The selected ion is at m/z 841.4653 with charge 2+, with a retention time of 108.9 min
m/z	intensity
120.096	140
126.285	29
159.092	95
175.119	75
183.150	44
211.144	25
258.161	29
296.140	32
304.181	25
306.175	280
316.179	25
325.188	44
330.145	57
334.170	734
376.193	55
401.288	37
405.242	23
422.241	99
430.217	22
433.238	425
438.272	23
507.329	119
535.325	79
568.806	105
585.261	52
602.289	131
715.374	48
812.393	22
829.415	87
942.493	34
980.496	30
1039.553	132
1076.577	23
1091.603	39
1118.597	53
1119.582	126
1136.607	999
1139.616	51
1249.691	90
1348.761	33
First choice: [Dimethyl:2H(4)]-DWVIPPINLPENSR
Probability: 0.90
Precursor mass error: +1.4 ppm | Bond coverage: 10 of 13 | From protein: Cadherin-2 (Cdh2, P15116) | Residues: 160-173 | Organism: Mus musculus | Order taken from the database: D1-W2, P10-E11, N12-S13
Peak annotations:
120.096	140	a1
126.285	29	unassigned
159.092	95	immonium W
175.119	75	y1
183.150	44	internal-IP-CO
211.144	25	internal-IP
258.161	29	unassigned
296.140	32	unassigned
304.181	25	unassigned
306.175	280	a2
316.179	25	unassigned
325.188	44	internal-PIN
330.145	57	unassigned
334.170	734	b2
376.193	55	y3
401.288	37	unassigned
405.242	23	a3
422.241	99	internal-PPIN
430.217	22	unassigned
433.238	425	b3
438.272	23	internal-PINL
507.329	119	unassigned
535.325	79	internal-PPINL
568.806	105	y10++
585.261	52	y5-NH3
602.289	131	y5
715.374	48	y6
812.393	22	y7-NH3
829.415	87	y7
942.493	34	y8
980.496	30	unassigned
1039.553	132	y9
1076.577	23	unassigned
1091.603	39	unassigned
1118.597	53	y10-H2O
1119.582	126	y10-NH3
1136.607	999	y10
1139.616	51	unassigned
1249.691	90	y11
1348.761	33	y12

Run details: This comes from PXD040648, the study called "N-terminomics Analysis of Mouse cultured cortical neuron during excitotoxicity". The origin of the sample is Mus musculus. Sample details: strain: C57BL/6; material: primary cortical neurons (embryonic, 7 days in vitro); medium: neurobasal medium with B27; extract: N-terminal peptide enrichment (TAILS); fraction: fraction 2. Cleavage enzyme: trypsin. Fragmentation was carried out by HCD, with LTQ Orbitrap as the instrument.